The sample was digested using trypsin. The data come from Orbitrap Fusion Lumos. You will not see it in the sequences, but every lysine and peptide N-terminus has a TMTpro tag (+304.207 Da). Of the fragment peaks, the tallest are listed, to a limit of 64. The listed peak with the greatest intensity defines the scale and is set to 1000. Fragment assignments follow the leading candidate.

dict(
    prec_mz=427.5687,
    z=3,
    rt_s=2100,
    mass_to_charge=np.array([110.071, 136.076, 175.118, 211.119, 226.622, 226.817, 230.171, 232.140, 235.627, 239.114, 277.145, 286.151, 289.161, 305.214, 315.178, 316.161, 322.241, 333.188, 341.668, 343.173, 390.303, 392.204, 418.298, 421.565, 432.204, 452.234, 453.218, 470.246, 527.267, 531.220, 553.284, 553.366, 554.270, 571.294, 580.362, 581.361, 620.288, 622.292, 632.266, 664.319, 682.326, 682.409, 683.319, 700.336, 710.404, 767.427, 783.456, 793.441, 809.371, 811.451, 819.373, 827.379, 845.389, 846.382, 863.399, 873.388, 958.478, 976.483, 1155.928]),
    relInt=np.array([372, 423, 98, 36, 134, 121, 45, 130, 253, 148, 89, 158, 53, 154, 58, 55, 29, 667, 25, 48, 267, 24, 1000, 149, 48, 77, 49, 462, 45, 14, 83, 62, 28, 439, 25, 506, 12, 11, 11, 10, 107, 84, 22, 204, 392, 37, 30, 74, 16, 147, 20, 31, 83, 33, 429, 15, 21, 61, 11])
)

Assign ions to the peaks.
y(1)+ +R at 175.12, y(2)+ +G at 232.14, y(3)+ +T at 333.19, y(4)+ +H at 470.25, y(4)++ at 235.63, y(5)+ +T at 571.29, y(5)++ at 286.15, y(6)+ +E at 700.34, y(7)+ +Y at 863.40, y(7)++ at 432.20, b(1)+ +I at 418.30, b(2)+ +Y at 581.36, b(3)+ +E at 710.40, b(4)+ +T at 811.45, y(3)-H2O+ at 315.18, y(3)-NH3+ at 316.16, y(4)-H2O+ at 452.23, y(4)-NH3+ at 453.22, y(4)-H2O++ at 226.62, y(5)-H2O+ at 553.28, y(5)-NH3+ at 554.27, y(5)-H2O++ at 277.15, y(6)-H2O+ at 682.33, y(6)-H2O++ at 341.67, y(7)-H2O+ at 845.39, b(4)-H2O+ at 793.44, a(1)+ at 390.30, a(2)+ at 553.37, a(3)+ at 682.41, a(4)+ at 783.46, p-H2O+++ at 421.57, internal TH-CO at 211.12, internal TH at 239.11, internal YETH at 531.22, H immonium at 110.07, Y immonium at 136.08, tag ion at 305.21

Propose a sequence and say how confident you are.
#1 IYETHTGR [99%]

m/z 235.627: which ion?
The identity of the m/z 235.627 peak is y(4)++: the last 4 residues (HTGR), charge 2+.